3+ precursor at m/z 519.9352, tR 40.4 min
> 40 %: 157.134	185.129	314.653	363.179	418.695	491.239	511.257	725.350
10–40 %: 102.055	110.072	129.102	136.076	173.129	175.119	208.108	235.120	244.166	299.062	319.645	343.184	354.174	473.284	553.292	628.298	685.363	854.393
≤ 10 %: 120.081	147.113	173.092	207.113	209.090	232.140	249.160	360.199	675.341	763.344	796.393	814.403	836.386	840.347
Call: FAHPPPHVEVQSGR
Reliability: high
Other candidates: none in contention
Molecular formula: C70H104N22O19
Calculated mass: 1556.7848 Da
Precursor mass error: -0.7 ppm
Explained intensity: 11%
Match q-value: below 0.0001
Source protein: C3H1-type domain-containing protein (DPMN_133747, A0A9D4JD66)
Observed mass: 1556.784 Da
Interpreted peaks: 175.12 y1+, 232.14 y2+, 675.34 y6+, 553.29 y10++, 102.06 imm. E, 110.07 imm. H, 120.08 imm. F
Likely co-fragmented peptide: QPEPDIQGR (2+), giving 360.20 y3+, 473.28 y4+, 685.36 y6+, 814.40 y7+

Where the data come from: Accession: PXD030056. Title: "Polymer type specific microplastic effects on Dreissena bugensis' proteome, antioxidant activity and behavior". The sample comes from Dreissena rostriformis bugensis. Sample details: material: digestive gland. Digested with trypsin. What were the spectra measured on? Q Exactive HF-X.